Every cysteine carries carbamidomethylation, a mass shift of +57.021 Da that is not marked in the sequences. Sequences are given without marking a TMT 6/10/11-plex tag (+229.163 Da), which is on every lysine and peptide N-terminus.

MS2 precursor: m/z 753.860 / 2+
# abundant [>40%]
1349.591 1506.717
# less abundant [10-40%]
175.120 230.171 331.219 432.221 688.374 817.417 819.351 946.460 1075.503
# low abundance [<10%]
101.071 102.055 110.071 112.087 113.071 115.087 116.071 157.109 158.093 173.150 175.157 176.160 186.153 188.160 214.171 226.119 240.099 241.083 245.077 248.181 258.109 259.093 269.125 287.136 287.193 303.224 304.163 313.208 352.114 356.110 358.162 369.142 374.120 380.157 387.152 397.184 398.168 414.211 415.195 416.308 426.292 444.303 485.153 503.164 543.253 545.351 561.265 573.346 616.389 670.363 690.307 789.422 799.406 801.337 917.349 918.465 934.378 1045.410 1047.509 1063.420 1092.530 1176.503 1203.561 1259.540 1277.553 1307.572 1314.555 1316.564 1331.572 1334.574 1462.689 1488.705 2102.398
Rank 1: TLEDEEEQER, almost certain
PTMs: only the fixed ones
Elemental formula: C58[13C]4H100N15[15N]O27
Theoretical neutral mass: 1505.7048 Da
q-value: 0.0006
Neutral mass: 1505.705 Da
Order not fixed by the main ion series: none
Ion assignments:
ion	m/z
parent	1506.717
y1	175.120
cleaved tag	230.171
b4	688.374
y6	819.351
b1	331.219
b5	817.417
b6	946.460
y3	432.221
b7	1075.503
y9	1176.503
imm E	102.055
b3	573.346
y4	561.265
y7	934.378
a1	303.224
y1-17	158.093
y5	690.307
b2	444.303
y8	1063.420
a6	918.465
EE-18 internal	241.083
EQ-18 internal	240.099
imm Q	101.071
imm R-17	112.087
a7	1047.509
a5	789.422
y2-17	287.136
b8	1203.561
y3-17	415.195
EE internal	259.093
EQ internal	258.109
y2	304.163
a2	416.308
y6-18	801.337
a3	545.351
EDE internal	374.120
ED internal	245.077
EEQ-18 internal	369.142
b4-18	670.363
y4-18	543.253
y3-18	414.211
EEQ internal	387.152
y8-18	1045.410
EDEE internal	503.164
EDE-18 internal	356.110
y7-17	917.349
y1-18	157.109
b2-18	426.292
b5-18	799.406
LED internal	358.162

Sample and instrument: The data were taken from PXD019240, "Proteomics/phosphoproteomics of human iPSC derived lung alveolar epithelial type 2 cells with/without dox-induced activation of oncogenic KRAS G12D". The origin of the sample is Homo sapiens. Conditions of this sample: strain: iPSC line with NKX2-1 GFP and SFTPC tdTomato reporters; material: iPSC-derived alveolar epithelial type 2 cells; genotype: doxycycline-inducible KRAS G12D in AAVS1; extract: whole proteome; tmt mix: doxycycline vs vehicle. The enzyme used for digestion was trypsin. These spectra were measured on Q Exactive HF-X. Fragment peaks have been charge-reduced to 1+ wherever their charge could be determined.